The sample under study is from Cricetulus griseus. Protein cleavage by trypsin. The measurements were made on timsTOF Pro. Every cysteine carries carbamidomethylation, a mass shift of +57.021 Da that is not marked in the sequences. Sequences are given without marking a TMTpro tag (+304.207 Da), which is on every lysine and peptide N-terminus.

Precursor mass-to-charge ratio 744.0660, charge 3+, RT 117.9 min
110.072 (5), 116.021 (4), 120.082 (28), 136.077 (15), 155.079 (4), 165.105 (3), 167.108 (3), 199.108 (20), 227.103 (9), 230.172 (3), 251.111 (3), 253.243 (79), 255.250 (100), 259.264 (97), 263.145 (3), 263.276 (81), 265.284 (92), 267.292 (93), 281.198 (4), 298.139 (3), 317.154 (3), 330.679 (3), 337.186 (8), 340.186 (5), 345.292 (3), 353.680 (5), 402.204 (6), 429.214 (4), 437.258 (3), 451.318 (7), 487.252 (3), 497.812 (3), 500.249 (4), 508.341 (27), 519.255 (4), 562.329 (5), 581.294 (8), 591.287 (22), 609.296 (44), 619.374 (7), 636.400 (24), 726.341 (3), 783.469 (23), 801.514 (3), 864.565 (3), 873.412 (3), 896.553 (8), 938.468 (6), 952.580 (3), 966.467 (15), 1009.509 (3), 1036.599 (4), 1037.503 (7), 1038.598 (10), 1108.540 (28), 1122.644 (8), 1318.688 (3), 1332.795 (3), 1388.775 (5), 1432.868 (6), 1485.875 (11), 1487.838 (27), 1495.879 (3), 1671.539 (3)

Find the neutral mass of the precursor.
Multiplying (m/z − 1.00728) by 3 gives a neutral mass of 2229.176 Da.

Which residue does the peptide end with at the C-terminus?
K = lysine.

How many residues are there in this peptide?
It has 15 residues.

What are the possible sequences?
CGSPPYAAPELFQGK
Confidence: 99%
Not ruled out: none

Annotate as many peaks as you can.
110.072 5 none
116.021 4 none
120.082 28 imm(F)
136.077 15 imm(Y)
155.079 4 none
165.105 3 none
167.108 3 none
199.108 20 none
227.103 9 none
230.172 3 none
251.111 3 none
253.243 79 none
255.250 100 none
259.264 97 none
263.145 3 none
263.276 81 none
265.284 92 none
267.292 93 none
281.198 4 none
298.139 3 APE internal
317.154 3 none
330.679 3 none
337.186 8 none
340.186 5 PEL internal
345.292 3 none
353.680 5 none
402.204 6 none
429.214 4 PPYA internal
437.258 3 none
451.318 7 y1
487.252 3 PELF internal
497.812 3 none
500.249 4 PPYAA internal
508.341 27 y2
519.255 4 none
562.329 5 none
581.294 8 none
591.287 22 b3-H2O
609.296 44 b3
619.374 7 y3-NH3
636.400 24 y3
726.341 3 none
783.469 23 y4
801.514 3 none
864.565 3 none
873.412 3 none
896.553 8 y5
938.468 6 a6
952.580 3 none
966.467 15 b6
1009.509 3 a7
1036.599 4 none
1037.503 7 b7
1038.598 10 none
1108.540 28 b8
1122.644 8 y7
1318.688 3 none
1332.795 3 none
1388.775 5 none
1432.868 6 none
1485.875 11 none
1487.838 27 none
1495.879 3 none
1671.539 3 none

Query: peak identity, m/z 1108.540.
Identity of m/z 1108.540: b8 - the first 8 residues (CGSPPYAA), charge 1+.

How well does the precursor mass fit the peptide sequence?
Theoretical m/z = 744.0656, thus error = +0.6 ppm.